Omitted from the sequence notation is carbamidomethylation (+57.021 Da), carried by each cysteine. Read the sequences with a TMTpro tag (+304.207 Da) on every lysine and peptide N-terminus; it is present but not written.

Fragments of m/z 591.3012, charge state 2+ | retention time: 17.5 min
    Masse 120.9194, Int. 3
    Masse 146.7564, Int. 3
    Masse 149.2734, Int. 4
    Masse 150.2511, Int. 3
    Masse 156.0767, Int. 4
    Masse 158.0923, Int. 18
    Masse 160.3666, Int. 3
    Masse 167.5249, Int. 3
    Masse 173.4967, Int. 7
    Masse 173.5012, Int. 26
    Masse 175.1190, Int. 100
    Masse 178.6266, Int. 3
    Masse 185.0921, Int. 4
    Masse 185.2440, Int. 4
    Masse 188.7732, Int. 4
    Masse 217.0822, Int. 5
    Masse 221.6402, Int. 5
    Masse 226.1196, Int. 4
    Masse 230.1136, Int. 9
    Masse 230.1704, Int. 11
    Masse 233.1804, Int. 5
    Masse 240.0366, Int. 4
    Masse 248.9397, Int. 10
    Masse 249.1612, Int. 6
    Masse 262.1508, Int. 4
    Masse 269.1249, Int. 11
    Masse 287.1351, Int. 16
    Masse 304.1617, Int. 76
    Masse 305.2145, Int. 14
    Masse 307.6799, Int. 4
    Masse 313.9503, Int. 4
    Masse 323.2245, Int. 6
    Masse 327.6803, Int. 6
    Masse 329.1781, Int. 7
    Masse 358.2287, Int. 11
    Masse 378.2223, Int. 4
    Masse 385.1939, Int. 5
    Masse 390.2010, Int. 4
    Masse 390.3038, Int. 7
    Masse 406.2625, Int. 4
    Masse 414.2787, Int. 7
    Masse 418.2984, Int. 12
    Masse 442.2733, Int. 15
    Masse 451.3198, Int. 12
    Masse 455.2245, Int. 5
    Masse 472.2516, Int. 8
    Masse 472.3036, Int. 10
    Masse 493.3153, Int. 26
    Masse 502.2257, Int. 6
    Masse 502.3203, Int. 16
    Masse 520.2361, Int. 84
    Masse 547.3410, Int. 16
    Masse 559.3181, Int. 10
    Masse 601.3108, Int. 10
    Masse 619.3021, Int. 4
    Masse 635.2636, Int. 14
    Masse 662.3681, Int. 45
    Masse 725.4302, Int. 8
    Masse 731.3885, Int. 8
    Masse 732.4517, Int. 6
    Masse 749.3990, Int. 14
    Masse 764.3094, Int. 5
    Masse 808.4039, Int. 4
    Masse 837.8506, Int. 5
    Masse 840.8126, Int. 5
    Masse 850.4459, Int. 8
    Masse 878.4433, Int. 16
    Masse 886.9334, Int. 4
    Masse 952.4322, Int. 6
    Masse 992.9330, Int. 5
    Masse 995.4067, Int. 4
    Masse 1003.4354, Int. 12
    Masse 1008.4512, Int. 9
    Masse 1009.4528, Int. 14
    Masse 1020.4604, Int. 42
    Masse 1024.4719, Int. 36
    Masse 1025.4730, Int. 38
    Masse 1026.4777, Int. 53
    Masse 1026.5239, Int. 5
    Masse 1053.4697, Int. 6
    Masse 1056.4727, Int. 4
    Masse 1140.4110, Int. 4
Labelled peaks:
mz,ion
175.1190,y1 +R
304.1617,y2 +E
520.2361,y4 +SE
635.2636,y5 +D
764.3094,y6 +E
418.2984,b1 +L
547.3410,b2 +E
662.3681,b3 +D
749.3990,b4 +S
878.4433,b5 +E
158.0923,y1-NH3
287.1351,y2-NH3
502.2257,y4-H2O
731.3885,b4-H2O
390.3038,a1
850.4459,a5
217.0822,SE internal
305.2145,intact tag
Proposed peptide: LEDSEER 0.99
Modified residues: only the fixed ones; Chemical formula: C42[13C]7H81N11[15N]2O20; Monoisotopic mass: 1180.5896 Da; Mass error: -1.5 ppm; Share of listed intensity explained: 44%; Backbone bonds with an ion: 6 of 6; Order taken from the database: none

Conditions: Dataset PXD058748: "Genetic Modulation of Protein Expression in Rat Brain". Derived from Rattus norvegicus. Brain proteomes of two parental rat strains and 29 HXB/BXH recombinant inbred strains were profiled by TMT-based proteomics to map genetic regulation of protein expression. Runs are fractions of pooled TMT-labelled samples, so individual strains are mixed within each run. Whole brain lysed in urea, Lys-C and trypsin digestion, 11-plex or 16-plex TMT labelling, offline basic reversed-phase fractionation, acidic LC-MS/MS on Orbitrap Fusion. Sample conditions: material: whole brain. Peptides were produced with trypsin as the protease. How were the spectra acquired? On Orbitrap Fusion, using HCD.